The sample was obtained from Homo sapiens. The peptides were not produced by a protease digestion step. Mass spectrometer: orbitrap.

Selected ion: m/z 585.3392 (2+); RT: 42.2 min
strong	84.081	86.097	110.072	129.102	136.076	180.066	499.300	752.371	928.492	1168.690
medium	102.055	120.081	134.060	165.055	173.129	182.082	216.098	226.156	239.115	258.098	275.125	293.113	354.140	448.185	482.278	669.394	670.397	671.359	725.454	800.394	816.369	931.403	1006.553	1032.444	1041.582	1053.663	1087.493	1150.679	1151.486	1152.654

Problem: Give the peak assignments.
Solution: 84.081 (Imm-K-NH3); 86.097 (Imm-L/I); 102.055 (Imm-E); 120.081 (Imm-F); 136.076 (Imm-Y); 182.082 (y1); 671.359 (y5); 800.394 (y6); 928.492 (y7); 1041.582 (y8)

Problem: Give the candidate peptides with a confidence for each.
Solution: KLKEVFSRY (prob. 0.99)